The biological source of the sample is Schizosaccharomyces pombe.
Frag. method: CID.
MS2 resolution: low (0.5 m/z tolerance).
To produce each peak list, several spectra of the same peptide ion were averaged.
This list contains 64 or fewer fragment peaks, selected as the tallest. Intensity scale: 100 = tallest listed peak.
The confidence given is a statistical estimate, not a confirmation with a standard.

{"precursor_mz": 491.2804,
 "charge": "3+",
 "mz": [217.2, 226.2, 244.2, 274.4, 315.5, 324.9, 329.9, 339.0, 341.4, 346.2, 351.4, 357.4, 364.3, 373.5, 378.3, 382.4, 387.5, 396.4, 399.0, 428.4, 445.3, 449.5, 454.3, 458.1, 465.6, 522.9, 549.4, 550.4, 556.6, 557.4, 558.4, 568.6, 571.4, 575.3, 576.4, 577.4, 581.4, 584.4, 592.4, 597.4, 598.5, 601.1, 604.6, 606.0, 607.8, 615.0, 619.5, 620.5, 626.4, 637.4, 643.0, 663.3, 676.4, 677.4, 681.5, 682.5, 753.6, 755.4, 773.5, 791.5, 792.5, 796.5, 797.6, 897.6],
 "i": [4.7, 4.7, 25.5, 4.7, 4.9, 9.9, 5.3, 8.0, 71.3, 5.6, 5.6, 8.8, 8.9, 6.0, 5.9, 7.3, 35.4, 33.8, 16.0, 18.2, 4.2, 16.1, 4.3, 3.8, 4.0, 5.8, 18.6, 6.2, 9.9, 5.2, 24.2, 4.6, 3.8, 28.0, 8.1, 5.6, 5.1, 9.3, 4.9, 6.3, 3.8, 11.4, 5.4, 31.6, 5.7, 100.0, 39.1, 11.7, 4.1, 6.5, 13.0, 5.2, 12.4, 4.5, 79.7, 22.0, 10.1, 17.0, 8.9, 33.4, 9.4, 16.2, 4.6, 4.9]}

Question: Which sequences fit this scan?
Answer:
#1 SRAIFTDPNLIPK - 0.99

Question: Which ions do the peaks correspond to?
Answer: y11 2+ or b11 2+ (615.0) | y6 (681.5) | y6 2+ (341.4) | b7-H2O 2+ (387.5) | b7 2+ (396.4) | b7 (791.5) | b11-H2O 2+ or y11-H2O 2+ (606.0) | b5 (575.3) | y2 or b2 (244.2) | b10 2+ or b5-NH3 (558.4) | y6 M+1 (682.5) | b10-H2O 2+ (549.4) | b4 (428.4) | y7 (796.5) | y8 2+ (449.5) | y7 2+ (399.0) | b6 (676.4) | b7 M+1 (792.5) | y5 (584.4) | y3 (357.4) | b5 M+1 (576.4) | y9 2+ (522.9) | y8 (897.6) | y7 M+1 (797.6) | b6 M+1 (677.4)

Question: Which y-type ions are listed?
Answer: y3, y5, y6, y7, y8 and y9.

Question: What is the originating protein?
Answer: Long-chain-fatty-acid--CoA ligase 2 (lcf2, Q9P7D7), residues 173 to 185.

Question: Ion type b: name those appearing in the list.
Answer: b4, b5, b6 and b7.

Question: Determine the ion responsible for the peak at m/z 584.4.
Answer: mz=584.4; ion=y5; description=the last 5 residues (NLIPK), charge 1+